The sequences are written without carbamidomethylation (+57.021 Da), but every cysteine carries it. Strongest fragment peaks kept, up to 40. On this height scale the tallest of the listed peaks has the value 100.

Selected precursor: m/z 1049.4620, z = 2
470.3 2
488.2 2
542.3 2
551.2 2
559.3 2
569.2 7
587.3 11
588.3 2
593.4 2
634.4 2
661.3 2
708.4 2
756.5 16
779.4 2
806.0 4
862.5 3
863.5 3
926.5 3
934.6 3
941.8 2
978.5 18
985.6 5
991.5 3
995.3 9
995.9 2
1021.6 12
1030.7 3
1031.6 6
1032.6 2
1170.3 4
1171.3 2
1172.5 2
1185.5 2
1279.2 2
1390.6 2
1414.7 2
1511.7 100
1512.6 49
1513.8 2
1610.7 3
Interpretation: ATDEAVPGGDMQFADFAEAR
Match probability: 0.90
Modifications: none; Explained intensity: 69%; Bonds covered: 6 of 19; Protein: Uncharacterized protein (CHLRE_03g178050v5, A0A2K3DXJ1); Neutral mass: 2096.909 Da; Order not shown by the fragments: A1-A5, G8-Q12, D15-R20
Interpreted peaks: y(6) = 708.4, y(7) = 779.4, y(8) = 926.5, y(13) = 1414.7, y(14) = 1511.7, y(14)(2+) = 756.5, y(15) = 1610.7, y(15)(2+) = 806.0, b(5) = 488.2, b(6) = 587.3, b(12) = 1172.5, b(14) = 1390.6, b(5)-H2O = 470.3, b(6)-H2O = 569.2, a(6) = 559.3, b(6)+i = 588.3, y(14)+i = 1512.6

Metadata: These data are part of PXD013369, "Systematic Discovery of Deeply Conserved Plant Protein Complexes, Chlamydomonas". Species sampled: Chlamydomonas reinhardtii. Co-fractionation mass spectrometry (CF-MS) of Chlamydomonas reinhardtii native protein extracts, used to find conserved plant protein complexes. Whole-organism extract of strain UTEX 90 was separated by size exclusion and by ion exchange chromatography. An attempted nuclear extract of the cell-wall-less strain UTEX 2337 was separated by size exclusion. Each fraction was analysed by LC-MS/MS. Conditions of this sample: run type: fraction series; material: whole cells; fraction: 50. Digestion was done with trypsin. The method of fragmentation was CID. Fragment m/z values are accurate only to about 0.5.